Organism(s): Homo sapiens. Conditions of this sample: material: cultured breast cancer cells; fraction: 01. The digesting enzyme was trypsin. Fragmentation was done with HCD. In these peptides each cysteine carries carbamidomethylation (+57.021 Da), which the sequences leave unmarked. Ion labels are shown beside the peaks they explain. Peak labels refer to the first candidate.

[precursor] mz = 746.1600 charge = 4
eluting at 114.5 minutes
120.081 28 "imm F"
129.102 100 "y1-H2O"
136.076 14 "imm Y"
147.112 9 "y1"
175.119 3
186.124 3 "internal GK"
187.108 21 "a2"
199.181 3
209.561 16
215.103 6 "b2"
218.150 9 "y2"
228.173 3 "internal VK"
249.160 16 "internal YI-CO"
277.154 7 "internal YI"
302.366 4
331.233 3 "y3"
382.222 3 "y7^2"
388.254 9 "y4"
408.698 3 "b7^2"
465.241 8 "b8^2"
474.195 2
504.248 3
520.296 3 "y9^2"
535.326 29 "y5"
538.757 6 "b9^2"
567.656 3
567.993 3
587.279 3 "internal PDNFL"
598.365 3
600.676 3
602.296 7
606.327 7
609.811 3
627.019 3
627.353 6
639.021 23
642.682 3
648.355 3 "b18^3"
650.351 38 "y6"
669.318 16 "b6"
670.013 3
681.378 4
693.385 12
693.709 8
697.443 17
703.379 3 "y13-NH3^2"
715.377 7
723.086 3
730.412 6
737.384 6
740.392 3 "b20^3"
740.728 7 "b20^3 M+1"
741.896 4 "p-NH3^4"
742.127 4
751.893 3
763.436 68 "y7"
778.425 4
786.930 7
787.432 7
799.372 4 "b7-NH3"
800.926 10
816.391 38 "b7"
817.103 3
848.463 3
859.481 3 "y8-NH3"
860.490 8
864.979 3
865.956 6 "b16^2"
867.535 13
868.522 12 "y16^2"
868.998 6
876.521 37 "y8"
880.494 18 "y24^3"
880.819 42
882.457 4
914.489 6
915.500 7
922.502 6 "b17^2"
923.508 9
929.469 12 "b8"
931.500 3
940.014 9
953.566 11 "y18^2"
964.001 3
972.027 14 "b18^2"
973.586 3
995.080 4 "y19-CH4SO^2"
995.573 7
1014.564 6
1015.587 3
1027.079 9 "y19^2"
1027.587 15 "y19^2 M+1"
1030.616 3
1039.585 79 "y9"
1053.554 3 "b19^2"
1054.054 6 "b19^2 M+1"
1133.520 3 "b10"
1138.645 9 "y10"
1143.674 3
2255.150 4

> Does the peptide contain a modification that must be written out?
Yes, modified as follows: oxidation on M9.

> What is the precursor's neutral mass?
2980.611 Da, i.e. (m/z − 1.00728) × 4.

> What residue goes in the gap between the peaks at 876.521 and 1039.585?
The residue mass of tyrosine (Y) is 163.063, which matches the gap of 163.064.

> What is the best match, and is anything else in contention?
DVKPDNFLM(ox)GLGKKGNLVYIIDFGLAK
How sure: 99%

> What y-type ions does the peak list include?
y1, y2, y3, y4, y5, y6, y7, y8, y9, y10, y16, y18, y19 and y24.